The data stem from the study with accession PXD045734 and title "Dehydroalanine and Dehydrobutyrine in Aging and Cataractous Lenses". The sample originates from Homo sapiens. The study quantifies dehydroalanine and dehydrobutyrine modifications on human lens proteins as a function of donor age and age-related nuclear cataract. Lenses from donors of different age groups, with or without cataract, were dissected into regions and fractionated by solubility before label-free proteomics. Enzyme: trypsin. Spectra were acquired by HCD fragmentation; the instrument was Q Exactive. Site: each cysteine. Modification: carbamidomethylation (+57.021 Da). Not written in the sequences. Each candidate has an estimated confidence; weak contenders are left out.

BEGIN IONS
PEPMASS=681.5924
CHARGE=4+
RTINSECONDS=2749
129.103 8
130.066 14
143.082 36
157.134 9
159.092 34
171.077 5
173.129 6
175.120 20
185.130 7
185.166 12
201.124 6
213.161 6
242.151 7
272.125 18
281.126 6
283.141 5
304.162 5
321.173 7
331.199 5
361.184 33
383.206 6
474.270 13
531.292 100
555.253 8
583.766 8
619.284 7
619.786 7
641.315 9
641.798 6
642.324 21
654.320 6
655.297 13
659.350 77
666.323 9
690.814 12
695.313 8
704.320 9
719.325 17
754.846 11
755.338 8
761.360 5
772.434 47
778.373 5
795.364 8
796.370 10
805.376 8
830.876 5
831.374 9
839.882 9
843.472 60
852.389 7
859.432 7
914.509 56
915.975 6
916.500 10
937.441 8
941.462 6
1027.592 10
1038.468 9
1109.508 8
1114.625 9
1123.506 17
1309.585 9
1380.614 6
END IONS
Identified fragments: y1 = 175.12; y2 = 304.16; y3 = 361.18; y4 = 474.27; y5 = 531.29; y6 = 659.35; y7 = 772.43; y8 = 843.47; y9 = 914.51; y10 = 1027.59; y11 = 1114.63; b2 = 143.08; b3 = 272.13; b6 = 654.32; b9 = 937.44; b11 = 1123.51; b12 = 1309.59; b12++ = 655.30; b13 = 1380.61; b13++ = 690.81; b14++ = 719.33; b15++ = 754.85; b16++ = 805.38; y6-NH3 = 642.32; y6-H2O++ = 321.17; b16-H2O++ = 796.37; b17-H2O++ = 839.88; int LA-CO = 157.13; int SL-CO = 173.13; int LA = 185.13; int SL = 201.12; int LQ = 242.15; int PER = 383.21; int PERPAD = 666.32; immonium W = 159.09
Best candidate: AAEPERPADEGWAGATSLAALQGLGER (prob. 99%)
Modified residues: none
Molecular formula: C116H183N35O41
Mass error: +3.5 ppm
Cleavages seen: 20 of 26
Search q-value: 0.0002
Taxon: Homo sapiens
Measured neutral mass: 2722.340 Da
Order not fixed by the main ion series: P4-R6, P7-D9, E10-G11